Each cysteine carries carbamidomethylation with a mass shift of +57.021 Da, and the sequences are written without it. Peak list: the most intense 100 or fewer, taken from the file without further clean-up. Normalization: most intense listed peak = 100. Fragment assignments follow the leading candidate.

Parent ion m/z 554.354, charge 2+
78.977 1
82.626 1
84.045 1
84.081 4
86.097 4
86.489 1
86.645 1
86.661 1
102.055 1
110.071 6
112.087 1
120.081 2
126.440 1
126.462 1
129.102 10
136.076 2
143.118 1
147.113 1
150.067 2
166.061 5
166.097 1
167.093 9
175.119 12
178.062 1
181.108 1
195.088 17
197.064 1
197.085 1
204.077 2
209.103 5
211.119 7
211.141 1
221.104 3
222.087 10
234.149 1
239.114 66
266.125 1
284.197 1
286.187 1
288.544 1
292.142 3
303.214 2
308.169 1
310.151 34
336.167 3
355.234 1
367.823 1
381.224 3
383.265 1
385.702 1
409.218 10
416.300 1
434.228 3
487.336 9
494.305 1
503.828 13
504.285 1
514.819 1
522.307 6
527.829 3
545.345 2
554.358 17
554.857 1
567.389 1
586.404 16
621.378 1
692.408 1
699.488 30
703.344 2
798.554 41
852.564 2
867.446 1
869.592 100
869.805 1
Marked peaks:
175.119: y1
303.214: y2
416.300: y3
487.336: y4
586.404: y5
699.488: y6
798.554: y7
869.592: y8
503.828: y9++
239.114: b2
310.151: b3
409.218: b4
522.307: b5
621.378: b6
692.408: b7
286.187: y2-NH3
852.564: y8-NH3
221.104: b2-H2O
292.142: b3-H2O
211.119: a2
381.224: a4
494.305: a5
545.345: prec-H2O++
181.108: int(HA-CO)
209.103: int(HA)
284.197: int(AVL)
383.265: int(AVLV)
84.081: immonium K-NH3
86.097: immonium L/I
110.071: immonium H
112.087: immonium R-NH3
Candidates:
1. THAVLVAIKR (very high)
Modifications: none; Molecular formula: C50H90N16O12; Bonds covered: 9 of 9; Source protein: Proteasome subunit alpha type (SMACR_06621, A0A8S8ZIE7); Protein positions: 42-51; Taxon: Sordaria macrospora; Measured neutral mass: 1106.693 Da; Stretches of unproven order: none

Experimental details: The sample material stems from Sordaria macrospora. Sample details: strain: R19027 (wild type); genotype: wild type; genome: PRJNA391581; material: mycelium; time: 7 days; medium: BMM liquid medium; method: trypsin digestion, pH 8. Digestion of the proteins employed trypsin.